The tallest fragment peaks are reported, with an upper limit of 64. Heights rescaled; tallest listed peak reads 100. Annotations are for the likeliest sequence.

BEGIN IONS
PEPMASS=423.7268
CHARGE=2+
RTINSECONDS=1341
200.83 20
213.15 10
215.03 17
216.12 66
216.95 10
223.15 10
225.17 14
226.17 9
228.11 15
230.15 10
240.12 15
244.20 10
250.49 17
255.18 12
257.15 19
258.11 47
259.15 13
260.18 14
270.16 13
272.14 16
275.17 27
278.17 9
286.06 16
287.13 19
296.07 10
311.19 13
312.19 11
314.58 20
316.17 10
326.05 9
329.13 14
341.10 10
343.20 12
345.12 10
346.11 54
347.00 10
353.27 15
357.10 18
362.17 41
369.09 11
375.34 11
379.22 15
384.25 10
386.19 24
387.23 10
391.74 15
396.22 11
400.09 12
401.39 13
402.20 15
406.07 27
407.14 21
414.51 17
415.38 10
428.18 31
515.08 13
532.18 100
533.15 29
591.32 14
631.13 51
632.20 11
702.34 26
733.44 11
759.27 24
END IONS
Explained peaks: b3 (216.12), y2 (275.17), y3 (346.11), y4 (532.18), y4 M+1 (533.15), y5 (631.13), y5 M+1 (632.20), y6 (702.34), y7 (759.27)
Interpretation: SGAVWAQK (confident)
Mods: none
Elemental formula: C38H59N11O11
Calculated mass: 845.4396 Da
Precursor mass error: -0.6 ppm
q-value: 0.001
From protein: Putative undecaprenyl-phosphate N-acetylgalactosaminyl 1-phosphate transferase (tuaA, O32274)
Organism: Bacillus subtilis
Observed mass: 845.439 Da
Order not shown by the fragments: Q7-K8

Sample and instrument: The sample comes from Bacillus subtilis subsp. subtilis NCIB 3610 = ATCC 6051 = DSM 10. The proteins underwent trypsin digestion. Fragmented using HCD. Fragments were measured at unit resolution, so match them within 0.5 m/z.